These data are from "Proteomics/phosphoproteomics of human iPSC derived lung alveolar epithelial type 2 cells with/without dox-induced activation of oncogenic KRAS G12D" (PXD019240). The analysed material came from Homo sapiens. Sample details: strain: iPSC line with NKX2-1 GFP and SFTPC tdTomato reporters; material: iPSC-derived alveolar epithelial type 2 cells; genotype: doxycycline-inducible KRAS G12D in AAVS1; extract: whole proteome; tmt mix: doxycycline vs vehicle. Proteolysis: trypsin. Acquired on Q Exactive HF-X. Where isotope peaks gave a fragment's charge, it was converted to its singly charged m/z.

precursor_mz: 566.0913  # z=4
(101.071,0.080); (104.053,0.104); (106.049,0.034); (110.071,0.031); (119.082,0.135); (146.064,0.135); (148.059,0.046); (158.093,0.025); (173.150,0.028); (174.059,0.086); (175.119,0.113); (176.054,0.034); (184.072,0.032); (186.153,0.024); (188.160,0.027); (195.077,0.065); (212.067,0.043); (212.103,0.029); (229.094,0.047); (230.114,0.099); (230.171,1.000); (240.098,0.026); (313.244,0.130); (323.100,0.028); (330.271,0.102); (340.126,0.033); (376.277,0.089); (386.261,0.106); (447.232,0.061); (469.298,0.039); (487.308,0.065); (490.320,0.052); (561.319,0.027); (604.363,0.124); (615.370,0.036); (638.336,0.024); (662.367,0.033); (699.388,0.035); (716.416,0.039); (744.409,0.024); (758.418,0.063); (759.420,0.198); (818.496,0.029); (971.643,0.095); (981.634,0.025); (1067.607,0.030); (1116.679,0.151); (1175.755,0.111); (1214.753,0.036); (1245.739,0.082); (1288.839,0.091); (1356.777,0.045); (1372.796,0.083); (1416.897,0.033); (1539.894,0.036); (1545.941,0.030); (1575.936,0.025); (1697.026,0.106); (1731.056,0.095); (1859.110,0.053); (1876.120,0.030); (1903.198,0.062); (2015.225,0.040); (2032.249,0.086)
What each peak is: {"imm Q": 101.071, "b2-H2O+": 212.103, "b2+": 230.114, "tag ion": 230.171, "y1+": 376.277, "y2+": 490.320, "y3+": 604.363, "b4-NH3+": 699.388, "b4+": 716.416, "y5+": 818.496, "y6+": 1175.755, "y7+": 1288.839, "y8+": 1416.897, "y9+": 1545.941, "y10+": 1903.198, "y11-NH3+": 2015.225, "y11+": 2032.249}
Possible sequences:
#1 TQEK[TMT6plex]EQIK[TMT6plex]TLNNK[TMT6plex] 0.99
Error: +0.1 ppm | Matched intensity: 41% | Cleavages seen: 10 of 12 | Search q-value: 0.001 | From protein: Keratin, type II cytoskeletal 8 (KRT8, P05787) | Position in protein: 89-101 | Protein's organism: Homo sapiens | Precursor neutral mass: 2260.336 Da | Residues the ladder does not order: T1-Q2, T9-L10